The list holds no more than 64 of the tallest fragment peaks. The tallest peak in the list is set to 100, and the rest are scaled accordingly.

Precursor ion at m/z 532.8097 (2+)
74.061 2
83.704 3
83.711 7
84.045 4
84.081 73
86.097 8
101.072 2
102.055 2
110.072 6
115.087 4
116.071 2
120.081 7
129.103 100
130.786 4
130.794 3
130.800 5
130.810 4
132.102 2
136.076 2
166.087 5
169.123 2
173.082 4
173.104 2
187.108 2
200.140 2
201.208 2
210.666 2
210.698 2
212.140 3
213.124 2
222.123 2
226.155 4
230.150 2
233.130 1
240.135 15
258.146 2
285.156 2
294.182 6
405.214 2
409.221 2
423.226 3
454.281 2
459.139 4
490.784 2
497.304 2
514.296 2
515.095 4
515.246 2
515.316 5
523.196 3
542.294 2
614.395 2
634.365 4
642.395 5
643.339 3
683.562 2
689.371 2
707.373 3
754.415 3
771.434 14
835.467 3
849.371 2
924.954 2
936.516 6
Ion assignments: 166.087 = y1 +F, 294.182 = y2 +K, 423.226 = y3 +E, 707.373 = y6 +NAV, 835.467 = y7 +K, 936.516 = y8 +T, 230.150 = b2 +KT, 642.395 = b6, 771.434 = b7 +E, 405.214 = y3-H2O, 212.140 = b2-H2O, 213.124 = b2-NH3, 454.281 = b4-H2O, 754.415 = b7-NH3, 614.395 = a6, 74.061 = imm T, 84.045 = imm E-H2O, 84.081 = imm K-NH3, 102.055 = imm E, 120.081 = imm F
Candidate sequences:
1. KTKNAVEKF | confident
Monoisotopic mass: 1063.6026 Da | Error: +2.1 ppm | Share of listed intensity explained: 38% | Bond coverage: 6 of 8 | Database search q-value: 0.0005 | Species: Homo sapiens | Stretches of unproven order: N4-V6

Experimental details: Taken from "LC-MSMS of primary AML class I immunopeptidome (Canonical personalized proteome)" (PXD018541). Sample: Homo sapiens. Recorded for this sample: material: leukemic blasts; clinical group: acute myeloid leukemia; extract: MHC class I peptides. Enzyme field: none; sample not digested. For these measurements the instrument was Q Exactive HF.